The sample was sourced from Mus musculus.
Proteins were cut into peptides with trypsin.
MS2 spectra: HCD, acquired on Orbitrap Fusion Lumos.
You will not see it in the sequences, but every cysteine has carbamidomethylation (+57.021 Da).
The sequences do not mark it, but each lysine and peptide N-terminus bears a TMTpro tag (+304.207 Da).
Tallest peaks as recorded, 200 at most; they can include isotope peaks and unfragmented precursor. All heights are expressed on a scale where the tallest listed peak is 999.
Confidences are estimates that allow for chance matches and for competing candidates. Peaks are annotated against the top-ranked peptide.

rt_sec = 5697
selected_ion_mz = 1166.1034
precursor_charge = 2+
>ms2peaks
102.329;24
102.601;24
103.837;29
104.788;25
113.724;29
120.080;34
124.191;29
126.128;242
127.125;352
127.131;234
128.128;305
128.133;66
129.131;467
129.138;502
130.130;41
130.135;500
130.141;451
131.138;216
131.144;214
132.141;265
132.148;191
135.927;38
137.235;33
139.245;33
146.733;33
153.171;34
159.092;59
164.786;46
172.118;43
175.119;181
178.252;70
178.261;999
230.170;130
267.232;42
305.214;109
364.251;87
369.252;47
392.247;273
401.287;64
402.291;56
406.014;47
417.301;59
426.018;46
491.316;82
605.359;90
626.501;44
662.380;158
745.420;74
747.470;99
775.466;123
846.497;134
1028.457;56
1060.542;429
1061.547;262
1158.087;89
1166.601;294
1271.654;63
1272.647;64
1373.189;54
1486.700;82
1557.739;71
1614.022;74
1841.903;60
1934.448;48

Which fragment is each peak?
y1 (175.12), y3 (401.29), y6 (745.42), y8 (1060.54), b1 (392.25), b2 (491.32), b3 (605.36), b4 (662.38), b5 (775.47), b6 (846.50), b9 (1271.65), a1 (364.25), a5 (747.47), immonium F (120.08), immonium W (159.09), whole tag (305.21), reporter (126.13), reporter (127.13), reporter (127.13), reporter (128.13), reporter (128.13), reporter (129.13), reporter (129.14), reporter (130.13), reporter (130.14), reporter (130.14), reporter (131.14), reporter (131.14), reporter (132.14), reporter (132.15), y8 M+1 (1061.55), b9 M+1 (1272.65)

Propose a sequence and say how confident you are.
1. SVNGLAFYDWENTELIR [99%]